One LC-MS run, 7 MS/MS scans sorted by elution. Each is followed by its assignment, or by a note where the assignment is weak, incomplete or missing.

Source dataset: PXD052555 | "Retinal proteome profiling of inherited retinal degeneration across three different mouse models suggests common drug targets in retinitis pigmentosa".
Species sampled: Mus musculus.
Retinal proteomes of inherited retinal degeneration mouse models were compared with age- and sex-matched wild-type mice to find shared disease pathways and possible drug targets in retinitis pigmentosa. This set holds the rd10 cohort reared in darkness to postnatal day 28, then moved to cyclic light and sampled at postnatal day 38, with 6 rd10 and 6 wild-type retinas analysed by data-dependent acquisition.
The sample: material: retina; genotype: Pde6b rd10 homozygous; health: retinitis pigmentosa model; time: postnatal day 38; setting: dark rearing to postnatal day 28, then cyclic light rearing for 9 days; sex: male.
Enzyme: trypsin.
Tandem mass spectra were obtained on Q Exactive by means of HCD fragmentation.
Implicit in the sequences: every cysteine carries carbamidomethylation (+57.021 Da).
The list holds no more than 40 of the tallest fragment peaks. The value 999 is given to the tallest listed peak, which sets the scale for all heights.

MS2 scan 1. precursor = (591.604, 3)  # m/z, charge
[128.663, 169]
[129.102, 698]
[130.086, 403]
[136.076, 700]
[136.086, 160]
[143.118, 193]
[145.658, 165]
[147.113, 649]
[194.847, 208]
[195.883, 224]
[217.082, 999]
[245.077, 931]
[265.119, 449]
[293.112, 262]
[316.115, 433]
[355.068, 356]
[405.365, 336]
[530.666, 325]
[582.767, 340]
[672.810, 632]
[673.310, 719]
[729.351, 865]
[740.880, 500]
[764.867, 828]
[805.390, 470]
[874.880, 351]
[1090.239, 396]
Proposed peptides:
#1 DEALDEENKPGGQQDK - 0.90
Elemental formula: C71H113N21O32 | Share of listed intensity explained: 56% | Protein match: Microtubule-associated protein 1A (Map1a, Q9QYR6) | Organism: Mus musculus
Peak assignments: 147.11 -> y1 | 729.35 -> y7 | 672.81 -> y12^2+ | 764.87 -> y14^2+ | 245.08 -> b2 | 316.12 -> b3 | 129.10 -> y1-18 | 130.09 -> y1-17 | 217.08 -> a2 | 673.31 -> y12^2+ isotope

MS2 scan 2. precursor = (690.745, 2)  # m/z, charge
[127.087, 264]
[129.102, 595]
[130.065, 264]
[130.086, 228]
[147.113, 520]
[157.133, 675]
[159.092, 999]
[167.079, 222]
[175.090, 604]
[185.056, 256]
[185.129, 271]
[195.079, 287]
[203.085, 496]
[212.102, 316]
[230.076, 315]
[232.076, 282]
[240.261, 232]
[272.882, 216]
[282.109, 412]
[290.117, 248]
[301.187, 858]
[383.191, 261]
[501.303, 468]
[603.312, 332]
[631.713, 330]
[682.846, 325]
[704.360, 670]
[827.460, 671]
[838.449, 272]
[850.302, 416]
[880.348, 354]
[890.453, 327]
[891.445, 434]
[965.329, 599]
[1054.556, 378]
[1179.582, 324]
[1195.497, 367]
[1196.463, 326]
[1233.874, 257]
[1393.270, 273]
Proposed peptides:
#1 DNWDDDDDENK - 0.90
Elemental formula: C54H73N15O28 | Share of listed intensity explained: 23%
Peak assignments: 147.11 -> y1 | 850.30 -> y7 | 965.33 -> y8 | 230.08 -> b2 | 129.10 -> y1-18 | 130.09 -> y1-17 | 159.09 -> Imm-W
Likely co-fragmented peptide: AMSTTSVTSSQPGK (2+, m/z 691.34): 203.09 -> b2 | 290.12 -> b3 | 301.19 -> y3 | 603.31 -> y6 | 704.36 -> y7 | 890.45 -> y9 | 1179.58 -> y12

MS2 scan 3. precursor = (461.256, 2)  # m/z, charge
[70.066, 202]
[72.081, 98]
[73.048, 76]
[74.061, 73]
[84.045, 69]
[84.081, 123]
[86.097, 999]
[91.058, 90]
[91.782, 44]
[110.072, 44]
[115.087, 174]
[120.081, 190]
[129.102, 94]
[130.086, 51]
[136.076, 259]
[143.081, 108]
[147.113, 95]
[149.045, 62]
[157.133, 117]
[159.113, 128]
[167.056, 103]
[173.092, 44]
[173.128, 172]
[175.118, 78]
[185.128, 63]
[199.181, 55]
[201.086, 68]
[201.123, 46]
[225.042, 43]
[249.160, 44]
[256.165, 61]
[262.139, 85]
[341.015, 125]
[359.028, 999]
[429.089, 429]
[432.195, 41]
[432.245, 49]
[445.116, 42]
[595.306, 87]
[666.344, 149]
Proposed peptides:
#1 AAIAYGLDK - 0.50
#2 AALAYGLDK - 0.50
Peak assignments, taking the likeliest candidate: 147.11 -> y1 | 262.14 -> y2 | 432.25 -> y4 | 595.31 -> y5 | 666.34 -> y6 | 143.08 -> b2 | 256.17 -> b3 | 129.10 -> y1-18 | 130.09 -> y1-17 | 115.09 -> a2 | 84.08 -> Imm-K-17 | 86.10 -> Imm-L/I | 136.08 -> Imm-Y

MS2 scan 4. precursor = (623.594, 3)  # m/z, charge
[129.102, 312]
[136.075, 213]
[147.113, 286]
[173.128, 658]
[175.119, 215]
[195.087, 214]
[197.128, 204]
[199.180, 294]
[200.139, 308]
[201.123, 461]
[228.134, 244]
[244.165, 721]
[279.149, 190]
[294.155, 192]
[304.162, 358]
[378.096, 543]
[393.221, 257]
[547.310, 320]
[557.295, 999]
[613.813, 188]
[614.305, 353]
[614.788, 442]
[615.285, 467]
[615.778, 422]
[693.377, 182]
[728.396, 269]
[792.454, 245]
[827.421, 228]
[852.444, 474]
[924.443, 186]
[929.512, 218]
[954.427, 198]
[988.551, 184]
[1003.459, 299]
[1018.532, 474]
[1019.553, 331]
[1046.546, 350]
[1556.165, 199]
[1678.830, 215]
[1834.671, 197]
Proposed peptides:
#1 DDM[Oxidation]IFEDCGNVPSEPK - 0.90
Elemental formula: C77H117N19O31S2 | Share of listed intensity explained: 25% | Protein match: Sodium/potassium-transporting ATPase subunit beta-1 (Atp1b1, P14094) | Organism: Mus musculus
Peak assignments: 147.11 -> y1 | 244.17 -> y2 | 557.30 -> y5 | 279.15 -> y5^2+ | 827.42 -> y8 | 378.10 -> b3 | 129.10 -> y1-18

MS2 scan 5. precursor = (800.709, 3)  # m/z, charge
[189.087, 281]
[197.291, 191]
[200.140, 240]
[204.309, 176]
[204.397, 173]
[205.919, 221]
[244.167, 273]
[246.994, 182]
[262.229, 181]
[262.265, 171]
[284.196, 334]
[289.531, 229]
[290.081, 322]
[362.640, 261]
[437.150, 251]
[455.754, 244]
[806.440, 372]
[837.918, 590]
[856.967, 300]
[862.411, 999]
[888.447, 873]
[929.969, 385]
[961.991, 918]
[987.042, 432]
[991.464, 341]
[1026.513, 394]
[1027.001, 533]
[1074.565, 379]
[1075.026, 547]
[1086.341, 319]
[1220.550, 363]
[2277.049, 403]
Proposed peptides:
#1 TSCEFTGDILRTPVSEDM[Oxidation]LGR - 0.90
Elemental formula: C99H162N28O37S2 | Share of listed intensity explained: 28% | Protein match: V-type proton ATPase subunit B, brain isoform (Atp6v1b2, P62814) | Organism: Mus musculus
Peak assignments: 837.92 -> y15^2+ | 888.45 -> y16^2+ | 961.99 -> y17^2+ | 1026.51 -> y18^2+ | 189.09 -> b2 | 437.15 -> int CEF

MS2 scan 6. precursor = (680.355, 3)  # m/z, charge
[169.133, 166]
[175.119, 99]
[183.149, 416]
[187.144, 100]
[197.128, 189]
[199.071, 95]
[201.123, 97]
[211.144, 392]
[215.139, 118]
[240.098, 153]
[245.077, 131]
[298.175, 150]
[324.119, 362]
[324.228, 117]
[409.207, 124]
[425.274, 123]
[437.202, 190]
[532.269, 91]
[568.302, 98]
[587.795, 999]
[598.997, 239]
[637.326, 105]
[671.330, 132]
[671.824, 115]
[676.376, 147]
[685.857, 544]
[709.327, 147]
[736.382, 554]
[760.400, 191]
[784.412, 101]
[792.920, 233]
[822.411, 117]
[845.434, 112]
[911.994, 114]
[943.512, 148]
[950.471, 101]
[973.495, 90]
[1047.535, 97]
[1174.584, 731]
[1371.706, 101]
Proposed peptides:
#1 EDPLLTPVPASENPFREK - 0.90
Elemental formula: C91H143N23O30 | Share of listed intensity explained: 74% | Protein match: Guanine nucleotide-binding protein G(I)/G(S)/G(O) subunit gamma-2 (Gng2, P63213) | Organism: Mus musculus
Peak assignments: 676.38 -> y5 | 1174.58 -> y10 | 587.80 -> y10^2+ | 637.33 -> y11^2+ | 685.86 -> y12^2+ | 736.38 -> y13^2+ | 792.92 -> y14^2+ | 599.00 -> y16^3+ | 245.08 -> b2 | 568.30 -> b5 | 784.41 -> y14-17^2+ | 324.12 -> b3-18 | 437.20 -> b4-18 | 169.13 -> int PV-28 | 183.15 -> int PL-28 | 187.14 -> int LT-28 | 197.13 -> int PV | 211.14 -> int PL | 215.14 -> int LT | 298.18 -> int TPV | 324.23 -> int PLL | 425.27 -> int PLLT

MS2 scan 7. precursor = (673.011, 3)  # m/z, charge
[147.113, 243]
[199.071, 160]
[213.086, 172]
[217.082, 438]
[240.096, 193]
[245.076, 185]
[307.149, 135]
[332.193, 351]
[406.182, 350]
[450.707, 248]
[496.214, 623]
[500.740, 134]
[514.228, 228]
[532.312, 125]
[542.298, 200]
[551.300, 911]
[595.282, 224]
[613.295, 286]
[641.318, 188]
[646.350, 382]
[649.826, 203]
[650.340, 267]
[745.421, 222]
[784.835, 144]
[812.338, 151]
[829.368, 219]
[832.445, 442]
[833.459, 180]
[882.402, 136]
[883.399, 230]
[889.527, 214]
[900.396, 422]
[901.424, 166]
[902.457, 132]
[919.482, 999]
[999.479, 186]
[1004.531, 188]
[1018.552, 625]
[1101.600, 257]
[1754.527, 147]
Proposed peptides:
#1 EQANAVSEAVVSSVNTVANK - 0.99
Elemental formula: C83H141N25O33 | Share of listed intensity explained: 62% | Protein match: Gamma-synuclein (Sncg, Q9Z0F7) | Organism: Mus musculus
Peak assignments: 147.11 -> y1 | 332.19 -> y3 | 532.31 -> y5 | 646.35 -> y6 | 745.42 -> y7 | 832.45 -> y8 | 919.48 -> y9 | 1018.55 -> y10 | 514.23 -> b5 | 613.30 -> b6 | 829.37 -> b8 | 900.40 -> b9 | 999.48 -> b10 | 902.46 -> y9-17 | 650.34 -> y13-18^2+ | 240.10 -> b2-18 | 496.21 -> b5-18 | 595.28 -> b6-18 | 812.34 -> b8-17 | 882.40 -> b9-18 | 199.07 -> int SE-18 | 217.08 -> int SE